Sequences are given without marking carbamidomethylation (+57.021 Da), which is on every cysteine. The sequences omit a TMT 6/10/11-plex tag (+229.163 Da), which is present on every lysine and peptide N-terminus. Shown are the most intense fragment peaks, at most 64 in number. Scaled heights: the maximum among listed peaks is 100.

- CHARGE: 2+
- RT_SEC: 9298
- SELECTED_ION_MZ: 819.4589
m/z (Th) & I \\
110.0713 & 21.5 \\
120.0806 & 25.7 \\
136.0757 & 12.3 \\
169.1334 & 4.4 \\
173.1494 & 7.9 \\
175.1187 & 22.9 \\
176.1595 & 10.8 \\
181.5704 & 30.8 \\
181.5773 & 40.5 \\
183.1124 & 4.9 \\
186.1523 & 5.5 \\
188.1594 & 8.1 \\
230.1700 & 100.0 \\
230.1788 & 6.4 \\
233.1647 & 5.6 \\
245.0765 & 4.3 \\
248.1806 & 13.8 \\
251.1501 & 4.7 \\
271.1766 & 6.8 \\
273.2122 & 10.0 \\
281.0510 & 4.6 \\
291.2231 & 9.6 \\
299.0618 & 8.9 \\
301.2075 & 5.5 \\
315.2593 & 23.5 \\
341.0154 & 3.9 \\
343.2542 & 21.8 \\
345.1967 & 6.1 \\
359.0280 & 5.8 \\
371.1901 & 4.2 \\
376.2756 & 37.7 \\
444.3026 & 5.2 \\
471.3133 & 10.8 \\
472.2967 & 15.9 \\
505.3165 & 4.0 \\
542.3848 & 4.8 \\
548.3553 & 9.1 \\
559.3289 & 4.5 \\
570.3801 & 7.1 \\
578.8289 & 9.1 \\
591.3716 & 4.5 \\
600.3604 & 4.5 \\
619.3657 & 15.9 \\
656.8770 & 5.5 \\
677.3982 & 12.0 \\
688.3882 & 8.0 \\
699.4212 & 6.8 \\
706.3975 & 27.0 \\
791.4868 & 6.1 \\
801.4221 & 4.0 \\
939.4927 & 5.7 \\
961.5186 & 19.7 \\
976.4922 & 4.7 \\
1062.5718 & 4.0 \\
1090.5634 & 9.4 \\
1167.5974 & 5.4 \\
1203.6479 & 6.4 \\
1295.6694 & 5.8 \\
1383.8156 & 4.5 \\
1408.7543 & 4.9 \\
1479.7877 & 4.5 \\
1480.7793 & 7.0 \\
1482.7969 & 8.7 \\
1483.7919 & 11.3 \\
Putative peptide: LQVEFDELFLR
Certainty: 99%
Mods: only the fixed ones
Monoisotopic mass: 1636.9027 Da
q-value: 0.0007
Organism: Mus musculus
Measured neutral mass: 1636.903 Da
Fragment assignments: 175.1187 = y1 | 548.3553 = y4 | 677.3982 = y5 | 939.4927 = y7 | 1167.5974 = y9 | 1295.6694 = y10 | 343.2542 = b1 | 471.3133 = b2 | 570.3801 = b3 | 699.4212 = b4 | 961.5186 = b6 | 1090.5634 = b7 | 1203.6479 = b8 | 271.1766 = y2-NH3 | 315.2593 = a1 | 542.3848 = a3 | 1062.5718 = a7 | 120.0806 = imm. F | 230.1700 = whole tag

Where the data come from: The sample was sourced from Mus musculus. Sample details: strain: C57BL/6J background; material: hippocampus; time: postnatal day 20; extract: total proteome (phospho-enrichment flow-through), high-pH reversed-phase fraction; tmt mix: 5 control and 5 Ndr1/2 double knockout hippocampi; fraction: high-pH fraction 4. Digestion protease: trypsin. Spectra were recorded on Orbitrap Eclipse using HCD fragmentation.